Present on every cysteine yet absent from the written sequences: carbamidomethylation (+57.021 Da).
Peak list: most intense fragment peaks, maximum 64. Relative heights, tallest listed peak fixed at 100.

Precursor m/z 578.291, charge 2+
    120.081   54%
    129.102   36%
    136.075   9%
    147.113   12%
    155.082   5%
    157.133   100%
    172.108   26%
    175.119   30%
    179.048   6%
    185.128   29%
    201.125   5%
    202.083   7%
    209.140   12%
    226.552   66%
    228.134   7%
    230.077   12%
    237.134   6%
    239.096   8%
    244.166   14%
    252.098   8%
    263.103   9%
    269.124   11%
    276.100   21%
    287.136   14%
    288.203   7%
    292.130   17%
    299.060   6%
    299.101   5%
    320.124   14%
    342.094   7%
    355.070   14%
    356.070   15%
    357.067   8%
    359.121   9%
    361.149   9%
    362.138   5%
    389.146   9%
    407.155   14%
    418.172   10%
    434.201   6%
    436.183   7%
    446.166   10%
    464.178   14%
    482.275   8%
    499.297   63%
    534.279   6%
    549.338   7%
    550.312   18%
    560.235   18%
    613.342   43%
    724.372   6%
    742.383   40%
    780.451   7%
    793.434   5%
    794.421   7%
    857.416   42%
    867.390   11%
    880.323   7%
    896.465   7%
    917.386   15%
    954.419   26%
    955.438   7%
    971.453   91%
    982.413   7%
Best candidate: ALNDENPNIR
P(correct): 0.99
Formula: C47H78N16O18
Theoretical neutral mass: 1154.5680 Da
Cleavages seen: 7 of 9
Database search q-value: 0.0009
Protein match: HEAT repeat-containing protein (Ferpe_1712, H9UE25)
Precursor neutral mass: 1154.567 Da
Assignments:
a2: 157.133
y1: 175.119
b2: 185.128
int. ND-28: 202.083
int. LN: 228.134
int. ND: 230.077
y2: 288.203
int. NDE: 359.121
y4-17: 482.275
y4: 499.297
y5: 613.342
y6-18: 724.372
y6: 742.383
y7: 857.416
y8-17: 954.419
y8: 971.453

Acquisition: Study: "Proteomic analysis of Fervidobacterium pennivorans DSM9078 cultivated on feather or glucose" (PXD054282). Biological source: Fervidobacterium pennivorans DSM 9078. Sample conditions: strain: DSM 9078; genome: CP003260. The protease used was trypsin. Instrument of acquisition: Orbitrap Exploris 480.